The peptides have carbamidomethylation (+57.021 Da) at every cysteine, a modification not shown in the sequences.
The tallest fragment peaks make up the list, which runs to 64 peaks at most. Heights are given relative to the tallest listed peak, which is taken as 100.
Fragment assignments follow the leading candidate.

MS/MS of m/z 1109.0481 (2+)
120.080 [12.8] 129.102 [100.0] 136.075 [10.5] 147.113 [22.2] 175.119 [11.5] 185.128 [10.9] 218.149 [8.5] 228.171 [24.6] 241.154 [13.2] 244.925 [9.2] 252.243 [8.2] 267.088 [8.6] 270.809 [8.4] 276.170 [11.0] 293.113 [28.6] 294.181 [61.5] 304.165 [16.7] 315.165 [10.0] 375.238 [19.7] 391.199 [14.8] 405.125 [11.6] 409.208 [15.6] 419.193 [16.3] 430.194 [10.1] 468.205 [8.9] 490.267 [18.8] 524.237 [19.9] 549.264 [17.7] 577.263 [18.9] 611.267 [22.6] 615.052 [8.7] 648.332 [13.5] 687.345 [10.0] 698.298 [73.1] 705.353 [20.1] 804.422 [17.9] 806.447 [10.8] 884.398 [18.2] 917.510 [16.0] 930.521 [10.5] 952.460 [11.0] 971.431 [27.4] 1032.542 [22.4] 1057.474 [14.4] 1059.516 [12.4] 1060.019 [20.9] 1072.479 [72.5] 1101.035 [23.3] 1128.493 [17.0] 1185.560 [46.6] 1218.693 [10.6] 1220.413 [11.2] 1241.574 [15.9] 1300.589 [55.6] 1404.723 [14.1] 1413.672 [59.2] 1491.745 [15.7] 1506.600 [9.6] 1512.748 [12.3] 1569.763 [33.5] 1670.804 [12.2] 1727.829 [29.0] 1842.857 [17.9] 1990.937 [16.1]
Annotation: 129.102 -> y1-H2O | 698.298 -> y6 | 1072.479 -> y10 | 294.181 -> y2 | 1413.672 -> y13 | 1300.589 -> y12 | 1185.560 -> y11 | 1569.763 -> y15 | 1727.829 -> y17 | 971.431 -> y9 | 228.171 -> b2 | 611.267 -> y5 | 1032.542 -> b10 | 147.113 -> y1 | 1060.019 -> y20^2+ iso1 | 705.353 -> b7 | 524.237 -> y4 | 375.238 -> b3 | 490.267 -> b4 | 884.398 -> y8 | 1842.857 -> y18 | 804.422 -> b8 | 917.510 -> b9 | 409.208 -> y3 | 391.199 -> y3-H2O | 648.332 -> b6 | 120.080 -> Imm-F | 1059.516 -> y20^2+ | 1512.748 -> y14 | 1670.804 -> y16 | 405.125 -> int. SSDD | 276.170 -> y2-H2O | 315.165 -> int. GTGV | 687.345 -> b7-H2O
Assignment: VKFDGTGVIDITSSVSSDDFK - 99%
PTMs: none | Precursor error: -1.4 ppm | Bond coverage: 19 of 20 | Order not shown by the fragments: S14-V15

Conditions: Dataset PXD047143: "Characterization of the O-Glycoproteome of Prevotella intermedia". In terms of species, the sample is from Prevotella intermedia ATCC 25611 = DSM 20706. The sample: strain: ATCC 25611. The peptides result from digestion with trypsin. Recorded on Orbitrap Fusion Lumos.